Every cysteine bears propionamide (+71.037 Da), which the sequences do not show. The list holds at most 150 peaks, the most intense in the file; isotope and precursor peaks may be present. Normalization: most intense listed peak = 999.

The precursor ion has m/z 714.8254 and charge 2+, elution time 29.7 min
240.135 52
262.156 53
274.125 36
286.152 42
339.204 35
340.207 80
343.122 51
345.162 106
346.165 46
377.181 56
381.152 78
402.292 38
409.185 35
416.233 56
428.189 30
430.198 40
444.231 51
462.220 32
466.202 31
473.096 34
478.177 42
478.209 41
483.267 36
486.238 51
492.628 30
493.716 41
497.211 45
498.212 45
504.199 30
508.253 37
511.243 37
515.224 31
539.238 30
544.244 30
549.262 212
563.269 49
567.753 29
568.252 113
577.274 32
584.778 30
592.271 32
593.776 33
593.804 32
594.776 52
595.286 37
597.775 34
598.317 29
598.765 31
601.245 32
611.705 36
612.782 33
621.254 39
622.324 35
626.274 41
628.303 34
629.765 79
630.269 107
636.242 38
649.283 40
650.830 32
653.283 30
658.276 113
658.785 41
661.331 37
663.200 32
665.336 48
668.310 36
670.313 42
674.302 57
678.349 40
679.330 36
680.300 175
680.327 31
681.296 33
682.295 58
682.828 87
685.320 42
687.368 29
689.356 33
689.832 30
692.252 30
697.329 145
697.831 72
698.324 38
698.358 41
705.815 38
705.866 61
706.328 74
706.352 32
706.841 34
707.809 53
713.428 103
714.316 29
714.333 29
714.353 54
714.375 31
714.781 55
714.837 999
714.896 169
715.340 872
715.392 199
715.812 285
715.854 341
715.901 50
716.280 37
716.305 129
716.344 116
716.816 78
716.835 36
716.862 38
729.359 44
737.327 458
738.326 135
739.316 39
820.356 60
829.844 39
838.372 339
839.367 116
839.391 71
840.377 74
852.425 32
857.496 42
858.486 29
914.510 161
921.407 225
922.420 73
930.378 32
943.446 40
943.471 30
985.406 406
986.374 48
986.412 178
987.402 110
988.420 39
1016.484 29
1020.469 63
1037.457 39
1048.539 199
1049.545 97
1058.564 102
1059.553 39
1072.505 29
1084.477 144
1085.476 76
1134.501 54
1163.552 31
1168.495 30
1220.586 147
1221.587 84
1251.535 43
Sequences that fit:
#1 IGCVM[Oxidation]TGMTADSR: almost certain
Mods: oxidation on M5
Calculated monoisotopic mass: 1427.6207 Da
Mass error: +10.9 ppm
Backbone bonds with an ion: 10 of 12
Source protein: Proteasome subunit alpha type-6 (PSMA6, P60900)
Residues: 76-88
Protein's organism: Homo sapiens
Termini: one end was not made by the enzyme
Peak labels: 262.156 y(2), 377.181 y(3), 549.262 y(5), 680.300 y(6), 737.327 y(7), 838.372 y(8), 985.406 y(9), 1084.477 y(10), 629.765 y(11)++, 658.276 y(12)++, 345.162 b(3), 444.231 b(4), 430.198 y(4)-H2O, 820.356 y(8)-H2O, 921.407 y(9)-CH4SO, 621.254 y(11)-NH3++, 626.274 y(12)-CH4SO++, 674.302 b(6)-H2O, 416.233 a(4), 705.815 precursor-H2O++, 478.177 int. GCVM[Oxidation], 346.165 b(3) M+1, 630.269 y(11)++ M+1, 738.326 y(7) M+1, 986.412 y(9) M+1, 1085.476 y(10) M+1

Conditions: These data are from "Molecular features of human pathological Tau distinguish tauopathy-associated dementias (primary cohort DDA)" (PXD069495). This one is from Homo sapiens. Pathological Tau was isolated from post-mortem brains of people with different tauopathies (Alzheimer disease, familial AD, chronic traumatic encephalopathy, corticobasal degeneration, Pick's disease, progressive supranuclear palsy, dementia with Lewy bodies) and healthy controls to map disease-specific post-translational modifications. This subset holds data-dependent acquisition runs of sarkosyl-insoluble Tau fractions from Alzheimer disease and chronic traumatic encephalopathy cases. The sample: material: cerebral cortex; clinical group: Alzheimer disease; extract: sarkosyl-insoluble fraction. Protein cleavage by trypsin. Spectrometer: timsTOF Pro.